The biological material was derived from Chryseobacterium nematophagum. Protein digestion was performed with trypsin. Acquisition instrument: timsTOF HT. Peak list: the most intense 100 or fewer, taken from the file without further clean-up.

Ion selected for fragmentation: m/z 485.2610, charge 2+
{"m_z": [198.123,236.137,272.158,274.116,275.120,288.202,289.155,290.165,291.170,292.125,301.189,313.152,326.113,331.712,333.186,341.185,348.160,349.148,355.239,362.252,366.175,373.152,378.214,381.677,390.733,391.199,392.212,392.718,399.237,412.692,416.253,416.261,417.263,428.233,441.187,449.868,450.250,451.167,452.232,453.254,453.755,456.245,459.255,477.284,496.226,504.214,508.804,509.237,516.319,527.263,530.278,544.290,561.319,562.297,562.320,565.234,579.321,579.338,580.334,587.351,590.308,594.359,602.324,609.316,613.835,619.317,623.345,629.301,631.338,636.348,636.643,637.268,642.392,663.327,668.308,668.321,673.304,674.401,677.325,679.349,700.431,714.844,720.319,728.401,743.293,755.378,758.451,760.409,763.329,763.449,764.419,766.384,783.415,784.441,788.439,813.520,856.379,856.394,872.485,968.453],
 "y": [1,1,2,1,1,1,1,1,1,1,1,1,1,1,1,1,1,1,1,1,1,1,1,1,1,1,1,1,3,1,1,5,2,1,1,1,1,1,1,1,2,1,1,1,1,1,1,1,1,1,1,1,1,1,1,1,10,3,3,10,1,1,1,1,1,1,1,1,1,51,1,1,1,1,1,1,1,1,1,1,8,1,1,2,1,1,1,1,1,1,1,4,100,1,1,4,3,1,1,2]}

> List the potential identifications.
SVFGYQLR
Assignment confidence: 99%
Could also be: none found

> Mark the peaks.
[(288.202, "y2"), (416.261, "y3"), (579.321, "y4"), (290.165, "y4(2+)"), (636.348, "y5"), (783.415, "y6"), (392.212, "y6(2+)"), (391.199, "b4"), (399.237, "y3-NH3"), (562.297, "y4-NH3"), (619.317, "y5-NH3"), (766.384, "y6-NH3"), (349.148, "internal-GYQ"), (417.263, "y3 M+1")]

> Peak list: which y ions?
y2, y3, y4, y5 and y6.

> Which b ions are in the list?
b4.

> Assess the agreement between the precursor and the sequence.
Theoretical m/z = 485.2613, thus error = -0.5 ppm.